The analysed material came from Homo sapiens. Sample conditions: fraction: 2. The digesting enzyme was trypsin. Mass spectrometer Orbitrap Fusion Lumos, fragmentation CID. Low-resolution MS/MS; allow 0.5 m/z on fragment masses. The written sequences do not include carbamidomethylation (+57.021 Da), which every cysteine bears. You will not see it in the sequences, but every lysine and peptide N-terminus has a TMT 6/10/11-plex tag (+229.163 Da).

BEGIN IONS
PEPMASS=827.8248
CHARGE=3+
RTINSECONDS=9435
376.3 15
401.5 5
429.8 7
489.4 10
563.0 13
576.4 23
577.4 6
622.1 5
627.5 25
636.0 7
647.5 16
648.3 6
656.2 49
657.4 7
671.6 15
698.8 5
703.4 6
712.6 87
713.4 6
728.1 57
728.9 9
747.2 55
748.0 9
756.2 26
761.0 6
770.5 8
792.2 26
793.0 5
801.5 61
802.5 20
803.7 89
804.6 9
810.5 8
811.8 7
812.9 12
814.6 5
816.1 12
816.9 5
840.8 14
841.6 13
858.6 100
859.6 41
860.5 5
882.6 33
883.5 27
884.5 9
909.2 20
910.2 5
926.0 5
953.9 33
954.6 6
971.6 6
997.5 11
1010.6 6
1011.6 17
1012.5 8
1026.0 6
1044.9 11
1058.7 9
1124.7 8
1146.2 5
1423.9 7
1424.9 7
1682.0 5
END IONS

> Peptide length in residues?
It contains 21 residues.

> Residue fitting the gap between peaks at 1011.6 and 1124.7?
The interval measures 113.1 and matches leucine or isoleucine (L/I), residue mass 113.1.

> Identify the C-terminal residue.
The residue is lysine (K).

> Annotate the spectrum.
376.3	y1+
489.4	y2+
576.4	y3+
647.5	y4+
801.5	y6+
401.5	y6++
858.6	y7+
429.8	y7++
971.6	y8+
1058.7	y9+
770.5	b6+
1011.6	b8+
1124.7	b9+
563.0	b9++
627.5	b10++
656.2	b11++
1423.9	b12+
712.6	b12++
756.2	b13++
812.9	b14++
953.9	b18++
997.5	b19++
954.6	y8-NH3+
703.4	b12-H2O++
747.2	b13-H2O++
803.7	b14-H2O++
909.2	b17-H2O++
1044.9	b20-H2O++
648.3	y4+ M+1
802.5	y6+ M+1
859.6	y7+ M+1
1012.5	b8+ M+1
1424.9	b12+ M+1

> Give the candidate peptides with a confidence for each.
GVGDVLLQLEGISLGPGASLK [0.99]